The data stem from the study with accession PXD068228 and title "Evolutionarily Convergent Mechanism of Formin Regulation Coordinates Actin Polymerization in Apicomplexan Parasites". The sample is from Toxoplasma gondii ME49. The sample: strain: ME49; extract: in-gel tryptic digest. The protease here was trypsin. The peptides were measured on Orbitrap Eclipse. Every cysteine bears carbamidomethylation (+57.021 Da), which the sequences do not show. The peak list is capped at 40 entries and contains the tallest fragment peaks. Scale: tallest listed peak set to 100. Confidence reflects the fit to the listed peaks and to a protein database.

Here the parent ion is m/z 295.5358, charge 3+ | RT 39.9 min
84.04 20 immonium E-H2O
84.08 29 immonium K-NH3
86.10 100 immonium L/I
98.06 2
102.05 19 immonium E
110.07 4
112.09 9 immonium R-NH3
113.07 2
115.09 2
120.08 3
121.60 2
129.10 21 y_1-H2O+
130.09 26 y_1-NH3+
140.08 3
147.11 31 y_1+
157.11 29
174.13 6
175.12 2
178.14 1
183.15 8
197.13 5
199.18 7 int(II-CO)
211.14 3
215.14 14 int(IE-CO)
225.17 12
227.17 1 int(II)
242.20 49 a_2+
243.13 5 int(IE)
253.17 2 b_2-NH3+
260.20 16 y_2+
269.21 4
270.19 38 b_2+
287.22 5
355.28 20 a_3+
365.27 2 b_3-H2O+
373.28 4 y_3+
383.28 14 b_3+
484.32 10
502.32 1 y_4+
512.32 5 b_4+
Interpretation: RIIELLK (80%); or RLLELIK (15%)
I/L variants: identical fragment masses.
Neutral mass: 883.586 Da